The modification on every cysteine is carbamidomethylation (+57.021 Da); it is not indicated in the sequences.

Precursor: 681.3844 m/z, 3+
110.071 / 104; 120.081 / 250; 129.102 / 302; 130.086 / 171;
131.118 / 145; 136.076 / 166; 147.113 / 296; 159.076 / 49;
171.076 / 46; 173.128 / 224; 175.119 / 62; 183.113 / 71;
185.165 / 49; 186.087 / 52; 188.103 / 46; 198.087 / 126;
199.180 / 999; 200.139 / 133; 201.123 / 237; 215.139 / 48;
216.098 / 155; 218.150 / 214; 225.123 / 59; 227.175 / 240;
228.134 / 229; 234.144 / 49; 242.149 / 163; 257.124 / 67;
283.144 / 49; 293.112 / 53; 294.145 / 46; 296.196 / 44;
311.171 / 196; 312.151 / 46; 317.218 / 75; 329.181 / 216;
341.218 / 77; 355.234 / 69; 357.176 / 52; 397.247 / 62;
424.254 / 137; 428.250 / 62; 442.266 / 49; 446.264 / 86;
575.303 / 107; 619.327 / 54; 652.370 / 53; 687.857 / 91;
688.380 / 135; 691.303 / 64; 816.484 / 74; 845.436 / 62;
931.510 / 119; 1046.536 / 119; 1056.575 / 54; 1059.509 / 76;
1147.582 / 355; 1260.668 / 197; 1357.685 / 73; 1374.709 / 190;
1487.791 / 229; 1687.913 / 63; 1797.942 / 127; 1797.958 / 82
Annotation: 147.113 = y1 +K, 218.150 = y2 +A, 317.218 = y3 +V, 446.264 = y4 +E, 575.303 = y5 +E, 688.380 = y6 +I, 816.484 = y7 +K, 931.510 = y8 +D, 1046.536 = y9 +D, 1147.582 = y10 +T, 1260.668 = y11 +L, 1374.709 = y12 +N, 687.857 = y12++, 1487.791 = y13 +I, 1687.913 = y15 +SI, 227.175 = b2 +II, 355.234 = b3 +Q, 442.266 = b4 +S, 129.102 = y1-H2O, 130.086 = y1-NH3, 200.139 = y2-H2O, 201.123 = y2-NH3, 428.250 = y4-H2O, 1357.685 = y12-NH3, 1797.958 = y16-H2O, 424.254 = b4-H2O, 199.180 = a2, 188.103 = QS-CO internal, 198.087 = QS-H2O internal, 215.139 = LT internal, 216.098 = QS internal, 228.134 = IN internal, 242.149 = IQ internal, 311.171 = IQS-H2O internal, 329.181 = IQS internal, 341.218 = IIN internal
Top candidate: IIQSIINLTDDKIEEVAK
Confidence: high
Chemical formula: C90H156N22O31; Calculated monoisotopic mass: 2041.1307 Da; Precursor error: +0.3 ppm; Matched intensity: 73%; Species: Spodoptera frugiperda; Observed mass: 2041.131 Da; Order taken from the database: none

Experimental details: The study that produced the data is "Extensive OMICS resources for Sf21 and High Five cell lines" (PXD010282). Species in the dataset: Spodoptera frugiperda and Trichoplusia ni. The sample: strain: Sf21; material: cells; extract: tryptic peptides, high pH reversed-phase prefractionated; method: MaxQuant Andromeda peak list, HCD FTMS. Protease: trypsin. These are deconvoluted peaks, so an ion of higher charge, the precursor included, can appear at its 1+ m/z.